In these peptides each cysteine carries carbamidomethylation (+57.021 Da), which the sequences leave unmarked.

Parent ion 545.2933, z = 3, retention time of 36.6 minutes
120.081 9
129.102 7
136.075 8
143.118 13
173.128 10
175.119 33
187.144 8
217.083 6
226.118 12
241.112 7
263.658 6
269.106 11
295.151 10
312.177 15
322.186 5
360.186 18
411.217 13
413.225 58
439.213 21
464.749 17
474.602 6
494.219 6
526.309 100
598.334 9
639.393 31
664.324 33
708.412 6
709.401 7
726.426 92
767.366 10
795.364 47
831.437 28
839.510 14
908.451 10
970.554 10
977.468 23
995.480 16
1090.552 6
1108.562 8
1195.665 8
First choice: GLMHPQMLSILTHR
Est. probability: 99%
Other contenders: none found
Mods: none | Calculated monoisotopic mass: 1632.8592 Da | Error: -0.7 ppm | Backbone bonds with an ion: 9 of 13 | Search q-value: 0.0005 | Residues whose order the peaks leave open: G1-H4, P5-Q6
Peaks accounted for: 175.119 [y1 +R], 312.177 [y2 +H], 413.225 [y3 +T], 526.309 [y4 +L], 263.658 [y4^2+], 639.393 [y5 +I], 726.426 [y6 +S], 839.510 [y7 +L], 970.554 [y8 +M], 1195.665 [y10 +PQ], 598.334 [y10^2+], 439.213 [b4], 664.324 [b6 +PQ], 795.364 [b7 +M], 908.451 [b8 +L], 995.480 [b9 +S], 1108.562 [b10 +I], 295.151 [y2-NH3], 708.412 [y6-H2O], 709.401 [y6-NH3], 977.468 [b9-H2O], 1090.552 [b10-H2O], 143.118 [a2], 411.217 [a4], 767.366 [a7], 226.118 [PQ internal], 241.112 [MH-CO internal], 269.106 [MH internal], 494.219 [MHPQ internal]

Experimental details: The peptides result from digestion with trypsin. The mass spectrometer was Orbitrap Fusion.